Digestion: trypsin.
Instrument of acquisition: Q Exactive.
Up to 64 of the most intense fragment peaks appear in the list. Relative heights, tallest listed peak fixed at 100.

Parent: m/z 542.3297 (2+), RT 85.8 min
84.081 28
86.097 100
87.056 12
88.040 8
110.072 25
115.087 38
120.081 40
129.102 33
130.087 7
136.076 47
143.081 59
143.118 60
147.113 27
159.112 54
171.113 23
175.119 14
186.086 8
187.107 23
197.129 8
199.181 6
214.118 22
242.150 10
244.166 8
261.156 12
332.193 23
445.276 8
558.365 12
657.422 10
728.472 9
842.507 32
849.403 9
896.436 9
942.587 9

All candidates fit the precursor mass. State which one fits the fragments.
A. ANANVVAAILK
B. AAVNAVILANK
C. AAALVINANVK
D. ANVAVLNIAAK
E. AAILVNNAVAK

AAVNAVILANK, listed as B.

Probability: 99%
Annotated peaks:
- 84.081: immonium K-17
- 86.097: immonium L/I
- 87.056: immonium N
- 115.087: a2
- 129.102: y1-18
- 130.087: y1-17
- 143.081: b2
- 143.118: AV-28 internal
- 147.113: y1
- 171.113: AV internal
- 186.086: NA internal
- 214.118: VN internal
- 242.150: b3
- 261.156: y2
- 332.193: y3
- 445.276: y4
- 558.365: y5
- 657.422: y6
- 728.472: y7
- 842.507: y8